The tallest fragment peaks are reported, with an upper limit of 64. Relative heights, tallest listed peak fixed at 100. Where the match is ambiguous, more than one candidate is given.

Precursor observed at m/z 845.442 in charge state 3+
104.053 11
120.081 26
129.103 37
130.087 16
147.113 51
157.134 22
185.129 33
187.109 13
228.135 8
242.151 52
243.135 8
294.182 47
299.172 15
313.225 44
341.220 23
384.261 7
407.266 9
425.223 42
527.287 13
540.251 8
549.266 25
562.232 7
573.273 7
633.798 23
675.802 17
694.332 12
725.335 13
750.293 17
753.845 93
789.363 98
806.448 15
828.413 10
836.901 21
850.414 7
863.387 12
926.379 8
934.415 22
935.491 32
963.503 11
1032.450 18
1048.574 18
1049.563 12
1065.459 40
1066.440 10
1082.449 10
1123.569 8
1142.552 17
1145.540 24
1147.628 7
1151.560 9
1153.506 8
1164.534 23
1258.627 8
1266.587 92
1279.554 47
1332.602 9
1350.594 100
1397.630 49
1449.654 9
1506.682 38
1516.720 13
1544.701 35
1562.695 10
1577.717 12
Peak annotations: 147.11 -> y1, 129.10 -> y1-H2O, 935.49 -> y8, 120.08 -> F immonium, 1145.54 -> b10, 1048.57 -> y9, 1032.45 -> b9, 130.09 -> y1-NH3, 806.45 -> y7, 187.11 -> a2, 694.33 -> b12++, 407.27 -> y3, 1258.63 -> b11, 573.27 -> b10++, 1147.63 -> y10
First choice: DVSEETQKDIIEVLENGDIFLK
Match confidence: very likely, 90%
Also possible: n/a
Chemical formula: C111H180N26O41
Monoisotopic mass: 2533.2799 Da
Matched intensity: 19%

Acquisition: Species in the dataset: Nitratidesulfovibrio vulgaris str. Hildenborough and Methanococcus maripaludis S2. Conditions of this sample: material: whole cells; medium: CCMA medium, anaerobic, 37 °C; time: stationary phase. Proteolysis: trypsin. The instrument in this experiment was Orbitrap Exploris 480; ions were fragmented by HCD.